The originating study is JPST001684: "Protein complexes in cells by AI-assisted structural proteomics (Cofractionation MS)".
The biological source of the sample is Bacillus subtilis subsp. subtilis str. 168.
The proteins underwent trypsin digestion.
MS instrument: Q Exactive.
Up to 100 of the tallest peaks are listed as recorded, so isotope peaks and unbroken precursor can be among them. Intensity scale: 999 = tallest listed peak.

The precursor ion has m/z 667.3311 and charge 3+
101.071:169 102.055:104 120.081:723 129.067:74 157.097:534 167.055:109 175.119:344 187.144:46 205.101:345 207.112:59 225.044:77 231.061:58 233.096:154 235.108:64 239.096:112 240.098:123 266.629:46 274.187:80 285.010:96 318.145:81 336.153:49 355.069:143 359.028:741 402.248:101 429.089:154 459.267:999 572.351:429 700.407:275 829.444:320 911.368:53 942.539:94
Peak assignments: 101.071: Imm-Q, 102.055: Imm-E, 120.081: Imm-F, 175.119: y1, 205.101: a2, 207.112: int. SF-CO, 231.061: int. DD, 233.096: b2, 235.108: int. SF, 274.187: y2, 318.145: int. SFT-H2O, 336.153: int. SFT, 402.248: y3, 459.267: y4, 572.351: y5, 700.407: y6, 829.444: y7, 911.368: b8, 942.539: y8
Suggested sequence: TMSFTLDDFLEQLGQVR
Reliability: 0.99
Modifications: none | Mass error: -0.3 ppm | Intensity explained: 67% | Bonds covered: 10 of 16 | Protein's organism: Bacillus subtilis | Stretches of unproven order: T1-M2, S3-D8